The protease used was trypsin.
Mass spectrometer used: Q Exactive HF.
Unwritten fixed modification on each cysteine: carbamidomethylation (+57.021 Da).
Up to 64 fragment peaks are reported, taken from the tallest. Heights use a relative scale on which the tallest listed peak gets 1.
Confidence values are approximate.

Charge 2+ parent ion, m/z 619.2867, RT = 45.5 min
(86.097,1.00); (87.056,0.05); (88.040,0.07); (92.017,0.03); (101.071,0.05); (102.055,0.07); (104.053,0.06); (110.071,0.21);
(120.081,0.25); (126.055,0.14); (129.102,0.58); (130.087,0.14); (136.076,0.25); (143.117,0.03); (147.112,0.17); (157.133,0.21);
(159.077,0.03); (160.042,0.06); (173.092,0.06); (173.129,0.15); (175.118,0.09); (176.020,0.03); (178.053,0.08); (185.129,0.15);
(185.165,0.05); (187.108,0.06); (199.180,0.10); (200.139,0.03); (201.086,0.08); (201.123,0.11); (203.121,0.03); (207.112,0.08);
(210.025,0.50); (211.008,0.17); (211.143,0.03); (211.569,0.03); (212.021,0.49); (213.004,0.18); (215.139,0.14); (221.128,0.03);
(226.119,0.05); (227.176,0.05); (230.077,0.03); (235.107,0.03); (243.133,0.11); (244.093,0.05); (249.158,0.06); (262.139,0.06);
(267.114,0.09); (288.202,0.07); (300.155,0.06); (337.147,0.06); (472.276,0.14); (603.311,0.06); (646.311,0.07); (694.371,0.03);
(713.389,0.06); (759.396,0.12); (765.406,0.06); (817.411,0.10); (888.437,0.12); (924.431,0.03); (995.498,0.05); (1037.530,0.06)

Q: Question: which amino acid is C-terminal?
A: K = lysine.

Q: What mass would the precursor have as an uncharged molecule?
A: 1236.559 Da, where the mass equals 2 times (m/z − 1.00728).

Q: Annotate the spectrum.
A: 147.112 = y1, 262.139 = y2, 694.371 = y6, 765.406 = y7, 230.077 = b2, 129.102 = y1-18, 130.087 = y1-17, 88.040 = a1, 86.097 = L/I immonium, 87.056 = N immonium, 102.055 = E immonium, 120.081 = F immonium

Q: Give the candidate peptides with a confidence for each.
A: DNNEAFATLDK - 95%